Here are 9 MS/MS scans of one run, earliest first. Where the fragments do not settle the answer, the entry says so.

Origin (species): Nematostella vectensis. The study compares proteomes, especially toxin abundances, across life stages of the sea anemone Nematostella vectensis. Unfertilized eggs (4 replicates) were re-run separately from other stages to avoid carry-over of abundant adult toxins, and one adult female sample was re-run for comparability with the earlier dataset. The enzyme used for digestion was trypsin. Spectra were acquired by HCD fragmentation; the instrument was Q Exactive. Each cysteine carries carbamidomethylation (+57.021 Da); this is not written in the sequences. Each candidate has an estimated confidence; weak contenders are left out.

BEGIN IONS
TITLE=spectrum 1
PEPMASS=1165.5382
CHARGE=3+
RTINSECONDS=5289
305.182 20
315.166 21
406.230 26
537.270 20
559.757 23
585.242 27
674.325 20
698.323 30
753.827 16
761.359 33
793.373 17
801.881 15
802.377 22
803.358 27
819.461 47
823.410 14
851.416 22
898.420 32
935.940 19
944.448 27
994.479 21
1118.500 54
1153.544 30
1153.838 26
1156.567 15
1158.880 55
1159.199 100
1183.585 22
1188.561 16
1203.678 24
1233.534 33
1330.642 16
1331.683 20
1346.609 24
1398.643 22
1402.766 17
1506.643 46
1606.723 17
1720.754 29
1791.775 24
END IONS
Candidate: EFGGGHIKDELFGTNVADVCLDGYHSHMTSAK as its M+2 isotope
Estimated confidence: 99%
Intensity explained: 70%
Bond coverage: 18 of 31
Protein match: ADF-H domain-containing protein (NEMVEDRAFT_v1g181605, A7RT59)
Location: 111-142
Annotation: y3 305.182, y4 406.230, y5 537.270, y6 674.325, y7 761.359, y8 898.420, y10 1118.500, y10 2+ 559.757, y11 1233.534, y12 1346.609, y13 1506.643, y13 2+ 753.827, y14 2+ 803.358, y15 1720.754, y16 1791.775, b6 585.242, b7 698.323, b11 1183.585, b12 1330.642, b15 2+ 801.881, b16 2+ 851.416, b18 2+ 944.448, b15-NH3 2+ 793.373, b18-NH3 2+ 935.940, precursor-NH3 3+ 1159.199, internal TNV 315.166, b15 2+ 13C 802.377

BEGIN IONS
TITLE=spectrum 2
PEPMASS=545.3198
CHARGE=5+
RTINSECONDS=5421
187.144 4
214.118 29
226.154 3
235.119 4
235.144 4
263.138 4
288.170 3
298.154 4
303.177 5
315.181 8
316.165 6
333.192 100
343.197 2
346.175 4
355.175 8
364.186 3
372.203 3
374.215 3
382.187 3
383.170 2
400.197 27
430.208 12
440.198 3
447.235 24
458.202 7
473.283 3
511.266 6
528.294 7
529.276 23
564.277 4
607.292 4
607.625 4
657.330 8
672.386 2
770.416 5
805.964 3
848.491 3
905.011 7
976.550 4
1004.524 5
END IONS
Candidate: GISAFLVPKPTPGLTLGNKEDKLGIR as its M+1 isotope
Estimated confidence: 40%
Also possible: anything else, probability 60%
Annotation: y12 2+ 672.386, y15 2+ 805.964, y17 2+ 905.011, y9-NH3 2+ 528.294

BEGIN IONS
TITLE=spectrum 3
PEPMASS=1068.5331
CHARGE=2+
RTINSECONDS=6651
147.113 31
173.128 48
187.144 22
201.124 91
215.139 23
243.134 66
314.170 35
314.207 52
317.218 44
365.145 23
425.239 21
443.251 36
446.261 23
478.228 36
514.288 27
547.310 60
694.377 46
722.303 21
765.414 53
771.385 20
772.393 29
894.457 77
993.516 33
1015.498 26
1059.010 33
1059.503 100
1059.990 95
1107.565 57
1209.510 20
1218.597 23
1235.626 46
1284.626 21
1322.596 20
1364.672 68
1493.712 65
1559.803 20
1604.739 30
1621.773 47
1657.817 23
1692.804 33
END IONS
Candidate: SLLEAQEEQNVEAFTEAVK as its M+1 isotope
Estimated confidence: 99%
Intensity explained: 74%
Bond coverage: 16 of 18
Protein match: Alpha-soluble NSF attachment protein (NEMVEDRAFT_v1g174745, A7SV93)
Location: 243-261
Annotation: y1 147.113, y3 317.218, y4 446.261, y5 547.310, y6 694.377, y7 765.414, y8 894.457, y9 993.516, y10 1107.565, y11 1235.626, y12 1364.672, y13 1493.712, y14 1621.773, y15 1692.804, b2 201.124, b3 314.207, b4 443.251, b5 514.288, b7 771.385, y11-NH3 1218.597, y14-NH3 1604.739, y18-H2O 2+ 1015.498, b4-H2O 425.239, a2 173.128, internal LE-CO 215.139, internal LE 243.134, internal LEA 314.170, b7 13C 772.393

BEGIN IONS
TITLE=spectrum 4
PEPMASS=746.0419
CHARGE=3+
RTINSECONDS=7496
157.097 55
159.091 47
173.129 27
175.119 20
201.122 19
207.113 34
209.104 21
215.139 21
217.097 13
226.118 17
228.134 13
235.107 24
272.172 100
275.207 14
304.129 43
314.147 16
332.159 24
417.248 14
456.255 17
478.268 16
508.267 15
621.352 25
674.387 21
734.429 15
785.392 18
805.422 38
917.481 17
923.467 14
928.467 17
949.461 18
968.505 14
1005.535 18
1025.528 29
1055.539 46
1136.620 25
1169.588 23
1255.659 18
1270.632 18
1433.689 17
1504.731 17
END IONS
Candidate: IFHGSPFYWAVEEGLLDPR as its M+3 isotope
Estimated confidence: 60%
Also possible: anything else, probability 40%
Annotation: y1 175.119, y2 272.172, y8 928.467, b8 949.461, internal SPF 332.159, Imm-W 159.091

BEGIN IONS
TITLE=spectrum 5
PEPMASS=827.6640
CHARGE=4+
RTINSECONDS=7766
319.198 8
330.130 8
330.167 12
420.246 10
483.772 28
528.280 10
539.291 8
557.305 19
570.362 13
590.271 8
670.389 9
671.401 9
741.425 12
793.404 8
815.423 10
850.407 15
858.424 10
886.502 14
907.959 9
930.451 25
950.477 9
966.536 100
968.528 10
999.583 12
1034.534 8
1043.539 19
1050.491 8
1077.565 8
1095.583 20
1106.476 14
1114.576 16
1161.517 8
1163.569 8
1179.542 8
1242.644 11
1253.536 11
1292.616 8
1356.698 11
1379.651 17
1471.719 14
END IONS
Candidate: SLEEALEAAHAGAEIVMLDNFEPQALHTTAK as its M+1 isotope
Estimated confidence: 99%
Intensity explained: 56%
Bond coverage: 14 of 30
Protein match: Nicotinate-nucleotide pyrophosphorylase [carboxylating] (qprt, A7SG73)
Location: 208-238
Annotation: y3 319.198, y4 420.246, y5 557.305, y6 670.389, y7 741.425, y9 966.536, y9 2+ 483.772, y10 1095.583, y11 1242.644, y12 1356.698, y13 1471.719, y15 2+ 858.424, y16 2+ 907.959, b3 330.167, b14 1379.651, y5-H2O 539.291, y10-H2O 1077.565, internal EEA 330.130

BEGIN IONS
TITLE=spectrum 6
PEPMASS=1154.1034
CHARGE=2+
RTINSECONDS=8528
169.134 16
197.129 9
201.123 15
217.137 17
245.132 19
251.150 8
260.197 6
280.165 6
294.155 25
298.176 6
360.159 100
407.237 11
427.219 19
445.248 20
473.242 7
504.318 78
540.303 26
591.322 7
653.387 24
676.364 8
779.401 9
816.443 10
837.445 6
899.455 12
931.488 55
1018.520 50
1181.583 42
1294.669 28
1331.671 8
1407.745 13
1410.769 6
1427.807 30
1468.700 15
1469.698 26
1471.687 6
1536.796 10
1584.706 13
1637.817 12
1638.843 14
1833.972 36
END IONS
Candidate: LMDIPVTEILYSPSAGDPFLK as its M+1 isotope
Estimated confidence: 99%
Intensity explained: 75%
Bond coverage: 12 of 20
Protein match: Uncharacterized protein (NEMVEDRAFT_v1g238114, A7RGN8)
Location: 132-152
Annotation: y2 260.197, y4 504.318, y6 676.364, y9 931.488, y10 1018.520, y11 1181.583, y12 1294.669, y13 1407.745, y14 1536.796, y17 1833.972, b2 245.132, b3 360.159, b4 473.242, b8 899.455, a2 217.137, a4 445.248, internal PV-CO 169.134, internal PV 197.129, internal VT 201.123, internal PVT-H2O 280.165, internal PVT 298.176, internal PVTE 427.219, internal PVTEI 540.303, internal PVTEIL 653.387

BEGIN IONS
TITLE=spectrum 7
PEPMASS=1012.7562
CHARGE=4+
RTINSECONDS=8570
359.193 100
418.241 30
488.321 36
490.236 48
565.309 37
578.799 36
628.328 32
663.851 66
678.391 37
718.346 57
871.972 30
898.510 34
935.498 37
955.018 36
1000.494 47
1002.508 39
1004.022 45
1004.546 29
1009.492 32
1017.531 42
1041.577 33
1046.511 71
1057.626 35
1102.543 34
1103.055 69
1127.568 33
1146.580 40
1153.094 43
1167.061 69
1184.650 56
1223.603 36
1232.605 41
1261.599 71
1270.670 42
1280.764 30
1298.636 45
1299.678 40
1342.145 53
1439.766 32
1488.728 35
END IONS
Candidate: VFLPHRNEYVAITDCTTWELLNLDVDTIVEMPDK as its M+1 isotope
Estimated confidence: 90%
Intensity explained: 42%
Bond coverage: 14 of 33
Annotation: y3 359.193, y4 490.236, y6 718.346, y10 1146.580, y11 1261.599, y13 1488.728, b9 2+ 578.799, b10 2+ 628.328, b11 2+ 663.851, b12 1439.766, b17 2+ 1009.492, b18 2+ 1102.543, b19 2+ 1167.061, b20 2+ 1223.603, b17-H2O 2+ 1000.494

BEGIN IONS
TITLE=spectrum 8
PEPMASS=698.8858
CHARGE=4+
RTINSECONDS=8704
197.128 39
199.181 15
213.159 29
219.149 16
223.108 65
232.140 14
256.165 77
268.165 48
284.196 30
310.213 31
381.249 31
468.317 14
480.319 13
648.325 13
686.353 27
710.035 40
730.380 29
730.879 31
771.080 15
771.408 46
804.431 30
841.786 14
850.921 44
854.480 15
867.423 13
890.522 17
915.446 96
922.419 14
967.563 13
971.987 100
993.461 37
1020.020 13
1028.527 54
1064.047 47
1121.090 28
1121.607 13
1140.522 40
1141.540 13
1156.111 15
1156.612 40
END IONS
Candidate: APVLVALALIESGMKYEDAVEFIRR as its M+2 isotope
Estimated confidence: 90%
Intensity explained: 64%
Bond coverage: 9 of 24
Protein match: Uncharacterized protein (NEMVEDRAFT_v1g227192, A7SGK4)
Location: 95-119
Annotation: y7 890.522, y14 2+ 850.921, y15 2+ 915.446, y16 2+ 971.987, y16 3+ 648.325, y17 2+ 1028.527, y18 2+ 1064.047, y20 2+ 1156.111, y20 3+ 771.080, y22 3+ 841.786, b3 268.165, b4 381.249, b5 480.319, y17-NH3 2+ 1020.020, internal PV 197.128, internal VL 213.159, internal ALA 256.165, internal LVA 284.196, internal PVL 310.213, y20 3+ 13C 771.408, y20 2+ 13C 1156.612

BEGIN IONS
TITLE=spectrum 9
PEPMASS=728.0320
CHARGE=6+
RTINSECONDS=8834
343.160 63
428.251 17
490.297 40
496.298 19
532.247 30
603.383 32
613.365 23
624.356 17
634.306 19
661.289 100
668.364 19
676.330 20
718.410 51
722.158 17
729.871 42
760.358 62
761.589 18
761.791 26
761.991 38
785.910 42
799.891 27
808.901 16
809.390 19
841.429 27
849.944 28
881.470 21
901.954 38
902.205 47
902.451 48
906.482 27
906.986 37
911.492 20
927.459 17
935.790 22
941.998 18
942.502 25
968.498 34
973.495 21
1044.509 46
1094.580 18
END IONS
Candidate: VAAHIGSEHHEVTFTPEEGIQALHDVIYALESYDITTIR as its M+1 isotope
Estimated confidence: 70%
Also possible: VAAHIGSEHHEVTFTPEEGIQ[Deamidated]ALHDVIYALESYDITTIR, probability 15%; anything else, probability 15%
Deamidation and a 13C precursor both add about 1 Da.
Protein match: Asparagine synthetase [glutamine-hydrolyzing] (NEMVEDRAFT_v1g163815, A7RXD3)
Location: 299-337
Annotation, assuming the first: y4 490.297, y5 603.383, y6 718.410, y7 881.470, y8 968.498, b9 902.451, b12 2+ 634.306, b15 2+ 808.901, b26 3+ 935.790, b27 3+ 973.495, b15-H2O 2+ 799.891